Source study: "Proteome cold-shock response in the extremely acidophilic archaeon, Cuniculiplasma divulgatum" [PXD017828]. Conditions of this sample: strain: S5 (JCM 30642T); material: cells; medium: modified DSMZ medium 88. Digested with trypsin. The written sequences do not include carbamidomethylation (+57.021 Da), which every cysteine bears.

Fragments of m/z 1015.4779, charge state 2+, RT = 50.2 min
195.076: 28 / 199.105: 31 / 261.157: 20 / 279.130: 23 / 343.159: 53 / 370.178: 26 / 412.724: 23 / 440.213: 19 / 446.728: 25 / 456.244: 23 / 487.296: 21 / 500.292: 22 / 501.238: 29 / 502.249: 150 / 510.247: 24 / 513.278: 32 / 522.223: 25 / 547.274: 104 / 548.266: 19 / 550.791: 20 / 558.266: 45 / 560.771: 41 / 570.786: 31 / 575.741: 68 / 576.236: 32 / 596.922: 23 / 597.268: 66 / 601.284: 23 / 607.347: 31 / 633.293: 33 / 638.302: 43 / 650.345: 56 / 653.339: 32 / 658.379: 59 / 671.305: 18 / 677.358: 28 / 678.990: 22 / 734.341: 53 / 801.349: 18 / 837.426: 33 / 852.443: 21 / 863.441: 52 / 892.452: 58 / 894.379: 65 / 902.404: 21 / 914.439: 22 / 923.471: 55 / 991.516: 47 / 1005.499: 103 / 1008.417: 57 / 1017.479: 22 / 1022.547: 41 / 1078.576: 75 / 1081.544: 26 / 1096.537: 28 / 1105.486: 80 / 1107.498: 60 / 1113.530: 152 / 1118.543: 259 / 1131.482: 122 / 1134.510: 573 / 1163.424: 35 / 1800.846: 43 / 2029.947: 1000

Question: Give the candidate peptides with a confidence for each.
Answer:
1. TQIMHQLAVNCTMPEEK, probability 99%

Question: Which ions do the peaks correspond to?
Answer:
* 502.249 = y4
* 633.293 = y5
* 734.341 = y6
* 852.443 = b7
* 894.379 = y7
* 923.471 = b8
* 1008.417 = y8
* 1022.547 = b9
* 1107.498 = y9
* 1800.846 = y15
* 2029.947 = precursor

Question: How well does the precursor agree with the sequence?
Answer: Computed m/z 1015.4788, giving -0.9 ppm error.